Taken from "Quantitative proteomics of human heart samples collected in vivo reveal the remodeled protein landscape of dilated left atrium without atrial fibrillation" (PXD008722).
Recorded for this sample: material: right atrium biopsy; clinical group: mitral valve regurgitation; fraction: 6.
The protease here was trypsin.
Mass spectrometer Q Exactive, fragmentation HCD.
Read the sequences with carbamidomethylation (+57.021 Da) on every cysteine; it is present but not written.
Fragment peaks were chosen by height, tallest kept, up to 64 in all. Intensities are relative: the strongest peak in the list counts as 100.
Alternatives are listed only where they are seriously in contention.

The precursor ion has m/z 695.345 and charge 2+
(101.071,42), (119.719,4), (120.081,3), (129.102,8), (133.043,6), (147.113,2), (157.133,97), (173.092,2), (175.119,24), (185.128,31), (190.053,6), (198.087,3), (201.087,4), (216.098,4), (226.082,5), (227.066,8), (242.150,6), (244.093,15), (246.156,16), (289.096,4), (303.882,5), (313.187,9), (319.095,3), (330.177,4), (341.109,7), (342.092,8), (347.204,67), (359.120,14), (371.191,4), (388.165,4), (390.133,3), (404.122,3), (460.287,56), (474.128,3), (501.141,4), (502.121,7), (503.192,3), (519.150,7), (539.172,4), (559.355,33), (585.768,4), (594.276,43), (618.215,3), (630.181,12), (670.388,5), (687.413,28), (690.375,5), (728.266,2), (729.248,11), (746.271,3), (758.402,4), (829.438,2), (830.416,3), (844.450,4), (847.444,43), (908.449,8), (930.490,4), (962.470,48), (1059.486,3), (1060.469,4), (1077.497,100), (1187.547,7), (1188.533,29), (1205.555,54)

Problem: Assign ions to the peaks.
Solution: 175.12 y1, 246.16 y2, 347.20 y3, 460.29 y4, 559.36 y5, 687.41 y6, 847.44 y7, 962.47 y8, 1077.50 y9, 1205.56 y10, 185.13 b2, 313.19 b3, 330.18 y3-NH3, 670.39 y6-NH3, 829.44 y7-H2O, 830.42 y7-NH3, 1059.49 y9-H2O, 1060.47 y9-NH3, 1187.55 y10-H2O, 1188.53 y10-NH3, 594.28 y10-H2O++, 157.13 a2, 173.09 internal-TA, 216.10 internal-QD-CO, 242.15 internal-IQ, 244.09 internal-QD, 289.10 internal-CQ, 359.12 internal-QDD, 388.17 internal-CQV, 404.12 internal-DCQ, 503.19 internal-DCQV, 519.15 internal-QDDC, 101.07 imm. Q, 133.04 imm. C(cam)

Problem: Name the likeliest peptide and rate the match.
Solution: AIQDDCQVITAR (confidence 0.99)

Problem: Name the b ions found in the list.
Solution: b2 and b3.

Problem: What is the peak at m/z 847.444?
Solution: The annotation at m/z 847.444 is y7, which stands for the last 7 residues (CQVITAR), charge 1+.

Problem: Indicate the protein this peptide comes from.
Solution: Vacuolar protein sorting-associated protein 51 homolog (VPS51, Q9UID3), residues 221 to 232.

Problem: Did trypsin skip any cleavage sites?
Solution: It has none.